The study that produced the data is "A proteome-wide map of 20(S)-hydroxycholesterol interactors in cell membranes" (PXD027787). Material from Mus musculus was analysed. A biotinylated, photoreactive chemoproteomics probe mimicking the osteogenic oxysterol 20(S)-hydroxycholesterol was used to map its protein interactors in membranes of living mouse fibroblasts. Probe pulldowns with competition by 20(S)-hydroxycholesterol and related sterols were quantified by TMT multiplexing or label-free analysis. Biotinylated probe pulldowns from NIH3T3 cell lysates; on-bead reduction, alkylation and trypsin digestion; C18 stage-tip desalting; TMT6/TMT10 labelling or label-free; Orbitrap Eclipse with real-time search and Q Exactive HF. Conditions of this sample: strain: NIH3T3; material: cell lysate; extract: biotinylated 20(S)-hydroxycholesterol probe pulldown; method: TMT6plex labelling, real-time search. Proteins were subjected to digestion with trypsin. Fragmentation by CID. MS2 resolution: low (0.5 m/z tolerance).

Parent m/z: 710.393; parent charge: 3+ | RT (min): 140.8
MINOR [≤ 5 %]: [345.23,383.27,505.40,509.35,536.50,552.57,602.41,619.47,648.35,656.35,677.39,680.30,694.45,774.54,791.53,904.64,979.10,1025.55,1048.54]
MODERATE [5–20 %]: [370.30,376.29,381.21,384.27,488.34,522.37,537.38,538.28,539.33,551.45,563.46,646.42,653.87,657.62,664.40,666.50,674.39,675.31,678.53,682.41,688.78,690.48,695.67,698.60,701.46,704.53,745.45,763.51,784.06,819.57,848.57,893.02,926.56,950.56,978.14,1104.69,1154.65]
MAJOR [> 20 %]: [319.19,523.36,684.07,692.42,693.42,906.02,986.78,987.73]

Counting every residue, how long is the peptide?
Its length is 15 residues.

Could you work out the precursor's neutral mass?
Evaluating 3 × (m/z − 1.00728) gives 2128.157 Da.

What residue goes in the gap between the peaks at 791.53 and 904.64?
Observed 113.11, residue mass 113.08, matched to leucine or isoleucine (L/I).

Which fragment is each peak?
[(319.19, "y3 +SGR"), (791.53, "y5 +K[TMT6plex]D"), (904.64, "y6 +I"), (488.34, "y7^2+ +A"), (1104.69, "y8 +E"), (602.41, "y9^2+ +V"), (684.07, "y10^2+ +Y"), (784.06, "y12^2+ +TV"), (523.36, "y12^3+"), (819.57, "y13^2+ +A"), (893.02, "y14^2+ +F"), (345.23, "b1 +[TMT6plex]-D"), (563.46, "b3 +FA"), (664.40, "b4 +T"), (763.51, "b5 +V"), (926.56, "b6 +Y"), (1025.55, "b7 +V"), (1154.65, "b8 +E"), (848.57, "b11^2+ +AIK[TMT6plex]"), (906.02, "b12^2+ +D"), (978.14, "b14^2+ +SG"), (646.42, "b4-18"), (745.45, "b5-18")]

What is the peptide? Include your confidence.
[TMT6plex]-DFATVYVEAIK[TMT6plex]DSGR (confident, 99%)

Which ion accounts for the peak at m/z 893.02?
The peak at m/z 893.02 is y14^2+: the last 14 residues (FATVYVEAIKDSGR), charge 2+.

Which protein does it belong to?
Apolipoprotein A-I (APOA1, P15497, Bos taurus), residues 36 to 50.

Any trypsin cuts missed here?
1, located after K11.

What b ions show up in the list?
b1, b3, b4, b5, b6, b7, b8, b11, b12 and b14.